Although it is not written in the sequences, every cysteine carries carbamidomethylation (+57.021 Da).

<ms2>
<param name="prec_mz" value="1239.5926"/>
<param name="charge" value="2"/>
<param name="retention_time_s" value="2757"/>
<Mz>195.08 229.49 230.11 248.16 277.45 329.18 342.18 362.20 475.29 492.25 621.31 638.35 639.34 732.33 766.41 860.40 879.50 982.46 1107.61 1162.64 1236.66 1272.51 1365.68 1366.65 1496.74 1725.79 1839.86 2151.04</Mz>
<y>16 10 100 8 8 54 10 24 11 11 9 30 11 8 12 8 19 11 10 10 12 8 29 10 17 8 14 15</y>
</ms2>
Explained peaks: b2 = 230.11, y2 = 248.16, b3 = 329.18, y3 = 362.20, y4 = 475.29, b4 = 492.25, b5-18 = 621.31, y5 = 638.35, y6 = 766.41, y7 = 879.50, b8 = 982.46, y9 = 1107.61, y10 = 1236.66, y11 = 1365.68, y12 = 1496.74, y15 = 1839.86
Peptide call: TQVYFDDLMEEDILQYINTK
P(correct): 99%
Modified residues: none | Elemental formula: C111H168N24O38S | Calculated monoisotopic mass: 2477.1672 Da | Error: +1.4 ppm | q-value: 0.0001 | Order taken from the database: T1-Q2, D6-L8, D12-I13, T19-K20

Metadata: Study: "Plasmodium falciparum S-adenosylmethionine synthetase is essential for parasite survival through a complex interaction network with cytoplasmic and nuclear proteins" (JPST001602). Experimental condition: organism: Plasmodium falciparum; strain: NF54; extract: streptavidin pull-down of biotinylated proteins; method: nanoLC-MS/MS Orbitrap Exploris 480 DDA positive mode. Digestion protease: trypsin. Method used for fragmentation: HCD.